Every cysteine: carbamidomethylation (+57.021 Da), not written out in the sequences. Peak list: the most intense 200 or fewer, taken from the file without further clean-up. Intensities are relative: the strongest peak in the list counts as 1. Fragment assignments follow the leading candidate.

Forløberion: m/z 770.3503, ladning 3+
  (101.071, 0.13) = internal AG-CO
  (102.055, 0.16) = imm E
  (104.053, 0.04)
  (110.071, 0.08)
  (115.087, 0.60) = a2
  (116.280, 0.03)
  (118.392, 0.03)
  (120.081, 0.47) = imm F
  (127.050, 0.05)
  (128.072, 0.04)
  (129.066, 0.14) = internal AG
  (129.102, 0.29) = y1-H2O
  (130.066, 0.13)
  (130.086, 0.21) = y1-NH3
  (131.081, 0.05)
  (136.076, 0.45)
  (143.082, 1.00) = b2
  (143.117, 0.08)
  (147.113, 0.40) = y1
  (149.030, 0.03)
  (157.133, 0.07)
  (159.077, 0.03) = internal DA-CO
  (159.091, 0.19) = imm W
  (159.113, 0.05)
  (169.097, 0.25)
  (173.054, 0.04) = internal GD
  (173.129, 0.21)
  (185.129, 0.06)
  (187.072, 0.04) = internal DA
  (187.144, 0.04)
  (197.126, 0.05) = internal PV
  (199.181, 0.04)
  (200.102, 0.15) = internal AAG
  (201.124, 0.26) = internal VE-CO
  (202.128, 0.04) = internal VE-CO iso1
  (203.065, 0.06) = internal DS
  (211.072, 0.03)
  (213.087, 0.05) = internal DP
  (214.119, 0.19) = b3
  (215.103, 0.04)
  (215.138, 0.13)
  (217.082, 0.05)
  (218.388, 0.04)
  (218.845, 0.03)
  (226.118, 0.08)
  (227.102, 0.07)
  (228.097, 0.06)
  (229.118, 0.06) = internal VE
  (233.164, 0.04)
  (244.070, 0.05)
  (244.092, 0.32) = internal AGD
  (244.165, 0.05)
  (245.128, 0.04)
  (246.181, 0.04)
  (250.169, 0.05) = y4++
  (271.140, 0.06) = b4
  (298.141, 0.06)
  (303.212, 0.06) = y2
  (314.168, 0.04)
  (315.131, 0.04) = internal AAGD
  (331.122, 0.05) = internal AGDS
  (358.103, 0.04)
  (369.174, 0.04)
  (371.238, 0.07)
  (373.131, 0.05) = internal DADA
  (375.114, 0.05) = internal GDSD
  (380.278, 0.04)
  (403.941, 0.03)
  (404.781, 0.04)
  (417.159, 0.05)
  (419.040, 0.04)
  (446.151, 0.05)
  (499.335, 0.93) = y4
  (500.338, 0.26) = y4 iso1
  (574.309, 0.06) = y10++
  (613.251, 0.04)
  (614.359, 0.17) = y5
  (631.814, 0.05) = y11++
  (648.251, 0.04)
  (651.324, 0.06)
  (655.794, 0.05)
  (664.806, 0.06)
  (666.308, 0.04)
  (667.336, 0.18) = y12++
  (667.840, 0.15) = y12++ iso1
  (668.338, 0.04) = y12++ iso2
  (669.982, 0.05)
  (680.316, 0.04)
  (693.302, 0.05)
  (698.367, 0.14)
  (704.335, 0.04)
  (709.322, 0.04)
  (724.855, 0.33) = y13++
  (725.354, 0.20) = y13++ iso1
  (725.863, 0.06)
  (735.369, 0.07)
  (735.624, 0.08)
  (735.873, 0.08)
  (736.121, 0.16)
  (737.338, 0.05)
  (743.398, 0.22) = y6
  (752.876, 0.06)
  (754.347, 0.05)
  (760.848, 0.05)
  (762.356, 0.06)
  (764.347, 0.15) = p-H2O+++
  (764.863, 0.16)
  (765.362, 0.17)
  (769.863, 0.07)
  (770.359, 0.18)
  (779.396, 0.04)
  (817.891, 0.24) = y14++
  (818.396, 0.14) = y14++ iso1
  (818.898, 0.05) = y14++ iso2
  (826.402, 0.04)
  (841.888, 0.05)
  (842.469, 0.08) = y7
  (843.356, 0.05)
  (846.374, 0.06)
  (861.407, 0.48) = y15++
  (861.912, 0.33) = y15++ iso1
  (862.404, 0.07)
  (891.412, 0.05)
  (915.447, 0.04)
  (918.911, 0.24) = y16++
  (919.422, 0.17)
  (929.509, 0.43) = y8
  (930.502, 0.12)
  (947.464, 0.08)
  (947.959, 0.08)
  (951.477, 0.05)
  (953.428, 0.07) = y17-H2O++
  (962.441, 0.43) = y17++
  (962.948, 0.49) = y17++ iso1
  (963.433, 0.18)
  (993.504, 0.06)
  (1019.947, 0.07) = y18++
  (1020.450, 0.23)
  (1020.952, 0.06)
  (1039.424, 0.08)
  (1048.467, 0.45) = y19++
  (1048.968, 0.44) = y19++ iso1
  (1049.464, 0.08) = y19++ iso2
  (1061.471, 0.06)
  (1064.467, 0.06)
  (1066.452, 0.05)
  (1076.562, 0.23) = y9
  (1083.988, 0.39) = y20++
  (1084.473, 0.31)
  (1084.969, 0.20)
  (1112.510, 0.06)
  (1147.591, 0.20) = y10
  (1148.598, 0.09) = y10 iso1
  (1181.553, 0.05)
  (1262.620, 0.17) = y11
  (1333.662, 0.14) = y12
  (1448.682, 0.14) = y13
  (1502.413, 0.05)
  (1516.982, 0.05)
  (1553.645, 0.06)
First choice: AAAGDSDSWDADAFSVEDPVRK
How sure: 99%
Mods: none
Molecular formula: C98H145N27O38
Precursor error: +2.0 ppm
Share of listed intensity explained: 64%
Bonds covered: 19 of 21
Organism: Homo sapiens
Order taken from the database: P19-V20

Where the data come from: Sample source (organism): Homo sapiens. Sample details: material: colorectal tissue, microdissected cells (FFPE); clinical group: cancer. The fragments were produced by HCD.